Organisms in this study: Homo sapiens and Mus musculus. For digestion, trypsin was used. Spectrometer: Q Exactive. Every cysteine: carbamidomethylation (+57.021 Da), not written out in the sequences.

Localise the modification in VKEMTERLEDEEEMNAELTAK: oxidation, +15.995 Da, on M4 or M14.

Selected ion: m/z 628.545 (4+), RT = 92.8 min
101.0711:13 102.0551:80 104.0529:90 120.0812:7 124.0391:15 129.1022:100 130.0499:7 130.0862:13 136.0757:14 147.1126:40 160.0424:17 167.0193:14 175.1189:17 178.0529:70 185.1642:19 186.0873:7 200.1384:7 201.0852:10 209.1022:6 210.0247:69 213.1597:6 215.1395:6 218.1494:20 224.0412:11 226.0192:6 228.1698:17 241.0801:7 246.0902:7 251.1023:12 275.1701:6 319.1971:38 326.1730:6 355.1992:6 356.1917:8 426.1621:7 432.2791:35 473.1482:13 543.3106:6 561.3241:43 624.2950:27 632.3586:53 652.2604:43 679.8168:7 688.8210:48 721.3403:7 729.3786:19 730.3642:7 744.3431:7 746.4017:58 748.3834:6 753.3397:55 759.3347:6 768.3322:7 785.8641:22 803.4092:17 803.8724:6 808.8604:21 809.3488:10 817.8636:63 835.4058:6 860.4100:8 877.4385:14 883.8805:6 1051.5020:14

The peptide is VKEM[Oxidation]TERLEDEEEMNAELTAK, with the modification on M4. The assignment to M4 agrees with b11(2+) at 688.8210, b12(2+) at 753.3397 and b13(2+) at 817.8636, while the assignment to M14 does not.

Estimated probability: 99%
Matched peaks: {"y1-H2O": 129.1022, "immonium M": 104.0529, "immonium E": 102.0551, "b13(2+)": 817.8636, "y7": 746.4017, "b12(2+)": 753.3397, "y6": 632.3586, "b11(2+)": 688.8210, "y5": 561.3241, "y1": 147.1126, "y3": 319.1971, "y4": 432.2791, "b10(2+)": 624.2950, "b13-H2O(2+)": 808.8604, "y2": 218.1494, "y7-NH3": 729.3786, "b2": 228.1698, "y8": 877.4385, "y1-NH3": 130.0862, "b13-NH3(2+)": 809.3488, "internal-AE": 201.0852, "y8-NH3": 860.4100, "internal-NA": 186.0873, "b12-H2O(2+)": 744.3431, "y2-H2O": 200.1384, "internal-MN": 246.0902, "b11-H2O(2+)": 679.8168, "internal-LT": 215.1395, "y5-H2O": 543.3106}